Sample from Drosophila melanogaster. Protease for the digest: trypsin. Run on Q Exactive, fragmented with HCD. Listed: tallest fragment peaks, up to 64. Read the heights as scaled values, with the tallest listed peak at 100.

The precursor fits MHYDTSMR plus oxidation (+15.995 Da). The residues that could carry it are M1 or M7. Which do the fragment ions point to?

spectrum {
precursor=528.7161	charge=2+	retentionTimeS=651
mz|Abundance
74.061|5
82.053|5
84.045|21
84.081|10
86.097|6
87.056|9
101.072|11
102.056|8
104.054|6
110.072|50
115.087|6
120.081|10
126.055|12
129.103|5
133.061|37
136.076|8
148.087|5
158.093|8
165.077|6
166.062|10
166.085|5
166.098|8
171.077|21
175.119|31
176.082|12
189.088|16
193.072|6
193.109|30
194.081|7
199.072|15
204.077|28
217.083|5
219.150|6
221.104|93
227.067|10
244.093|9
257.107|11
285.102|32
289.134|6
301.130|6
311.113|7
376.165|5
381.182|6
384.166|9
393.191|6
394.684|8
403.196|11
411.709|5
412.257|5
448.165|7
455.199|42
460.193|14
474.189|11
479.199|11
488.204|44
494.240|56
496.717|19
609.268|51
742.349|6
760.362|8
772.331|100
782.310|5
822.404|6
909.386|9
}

Site = M1; peptide = M(ox)HYDTSMR. It is M1, and not M7, that fits y4 at 494.240, y5 at 609.268 and y6 at 772.331.

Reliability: 0.99
Labelled peaks:
| m/z | ion |
|---|---|
| 74.061 | immonium T |
| 104.054 | immonium M |
| 110.072 | immonium H |
| 136.076 | immonium Y |
| 158.093 | y1-17 |
| 171.077 | TS-18 internal |
| 175.119 | y1 |
| 189.088 | TS internal |
| 199.072 | DT-18 internal |
| 217.083 | DT internal |
| 221.104 | b2-64 |
| 257.107 | a2 |
| 285.102 | b2 |
| 289.134 | y2-17 |
| 301.130 | HY internal |
| 376.165 | y3-17 |
| 384.166 | b3-64 |
| 393.191 | y3 |
| 448.165 | b3 |
| 455.199 | y7(2+) |
| 494.240 | y4 |
| 496.717 | precursor-64(2+) |
| 609.268 | y5 |
| 772.331 | y6 |
| 909.386 | y7 |